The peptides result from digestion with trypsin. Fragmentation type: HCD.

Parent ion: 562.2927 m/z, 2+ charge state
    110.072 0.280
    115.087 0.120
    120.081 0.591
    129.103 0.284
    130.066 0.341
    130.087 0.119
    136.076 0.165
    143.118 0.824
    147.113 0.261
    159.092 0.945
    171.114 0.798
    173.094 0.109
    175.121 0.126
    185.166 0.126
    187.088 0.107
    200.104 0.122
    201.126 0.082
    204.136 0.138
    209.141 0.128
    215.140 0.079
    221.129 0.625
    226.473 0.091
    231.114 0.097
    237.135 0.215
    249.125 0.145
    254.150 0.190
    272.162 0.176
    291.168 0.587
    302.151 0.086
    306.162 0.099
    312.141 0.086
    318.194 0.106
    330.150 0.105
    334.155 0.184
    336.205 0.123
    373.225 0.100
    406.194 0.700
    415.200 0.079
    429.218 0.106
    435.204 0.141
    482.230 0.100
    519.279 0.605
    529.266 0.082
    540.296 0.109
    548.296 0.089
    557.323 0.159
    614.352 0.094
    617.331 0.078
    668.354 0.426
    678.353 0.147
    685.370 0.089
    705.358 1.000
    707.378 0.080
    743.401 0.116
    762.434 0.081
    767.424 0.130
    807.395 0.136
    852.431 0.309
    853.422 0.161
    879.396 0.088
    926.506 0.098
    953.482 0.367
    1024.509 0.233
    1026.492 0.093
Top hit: VATFWIDSGK 99%
Mods: none
Elemental formula: C53H78N12O15
Monoisotopic mass: 1122.5710 Da
Intensity explained: 66%
Backbone bonds with an ion: 9 of 9
Explained peaks:
| m/z | ion |
|---|---|
| 705.358 | y6+ |
| 159.092 | imm W |
| 143.118 | a2+ |
| 171.114 | b2+ |
| 406.194 | y4+ |
| 221.129 | int TF-CO |
| 519.279 | y5+ |
| 120.081 | imm F |
| 291.168 | y3+ |
| 953.482 | y8+ |
| 852.431 | y7+ |
| 129.103 | y1-H2O+ |
| 147.113 | y1+ |
| 1024.509 | y9+ |
| 254.150 | b3-H2O+ |
| 334.155 | int FW |
| 272.162 | b3+ |
| 249.125 | int TF |
| 435.204 | int TFW |
| 204.136 | y2+ |
| 130.087 | y1-NH3+ |
| 173.094 | int AT |
| 306.162 | int FW-CO |
| 231.114 | int TF-H2O |
| 415.200 | int WID |